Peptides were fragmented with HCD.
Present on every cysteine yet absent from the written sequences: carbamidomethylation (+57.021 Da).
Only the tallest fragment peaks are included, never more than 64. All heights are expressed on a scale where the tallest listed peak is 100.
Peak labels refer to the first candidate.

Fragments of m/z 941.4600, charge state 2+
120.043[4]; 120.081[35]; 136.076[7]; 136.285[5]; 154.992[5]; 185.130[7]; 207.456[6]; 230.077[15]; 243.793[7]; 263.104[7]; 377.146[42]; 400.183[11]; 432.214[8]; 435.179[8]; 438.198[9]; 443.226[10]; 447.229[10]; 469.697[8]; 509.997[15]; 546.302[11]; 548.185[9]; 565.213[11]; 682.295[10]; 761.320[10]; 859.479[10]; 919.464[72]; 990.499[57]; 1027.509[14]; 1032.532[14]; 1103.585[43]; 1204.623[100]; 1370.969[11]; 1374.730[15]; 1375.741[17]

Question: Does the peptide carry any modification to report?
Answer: No, there is none to report.

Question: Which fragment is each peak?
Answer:
120.081  immonium F
185.130  internal LA
230.077  b2+
263.104  internal DF
377.146  b3+
447.229  y4+
546.302  y5+
548.185  b5-NH3+
565.213  b5+
761.320  b7-H2O+
919.464  y9+
990.499  y10+
1103.585  y11+
1204.623  y12+
1374.730  y14+
1375.741  y14+ isotope

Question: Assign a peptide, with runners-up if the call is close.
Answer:
1. NDFMGITLASSQAVSNAR (near certain)

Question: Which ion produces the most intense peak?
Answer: The identity of the m/z 1204.623 peak is y12+: the last 12 residues (TLASSQAVSNAR), charge 1+.

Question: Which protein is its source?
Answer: Glyoxalase domain-containing protein 4 (GLOD4, Q9HC38), residues 99 to 116.

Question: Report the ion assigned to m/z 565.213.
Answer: The peak at m/z 565.213 is the ion b5+, which here means the first 5 residues (NDFMG), charge 1+.